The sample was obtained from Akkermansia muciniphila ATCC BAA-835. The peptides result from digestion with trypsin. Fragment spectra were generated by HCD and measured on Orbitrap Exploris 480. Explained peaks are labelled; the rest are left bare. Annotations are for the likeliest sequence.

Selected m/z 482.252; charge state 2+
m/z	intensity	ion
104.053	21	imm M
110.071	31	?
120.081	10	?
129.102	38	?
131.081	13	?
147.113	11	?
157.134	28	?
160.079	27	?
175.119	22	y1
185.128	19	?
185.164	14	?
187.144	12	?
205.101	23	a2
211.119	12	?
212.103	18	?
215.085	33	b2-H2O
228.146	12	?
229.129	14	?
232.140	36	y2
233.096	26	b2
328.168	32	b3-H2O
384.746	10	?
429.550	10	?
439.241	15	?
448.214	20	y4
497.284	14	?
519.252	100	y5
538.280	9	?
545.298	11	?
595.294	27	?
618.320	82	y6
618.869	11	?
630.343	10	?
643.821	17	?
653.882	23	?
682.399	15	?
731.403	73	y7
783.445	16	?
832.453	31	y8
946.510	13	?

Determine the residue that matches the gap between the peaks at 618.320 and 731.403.
Gap 113.083: leucine or isoleucine (L/I), residue mass 113.084.

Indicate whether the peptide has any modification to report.
Negative.

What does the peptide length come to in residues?
It has 9 residues.

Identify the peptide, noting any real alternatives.
MTLVATDGR, 99%
Apparently also in the isolation window: LAAIEYTGKGAPPR [z=3] - 185.128 b2; 497.284 y5; 682.399 y7; 783.445 y8; 946.510 y9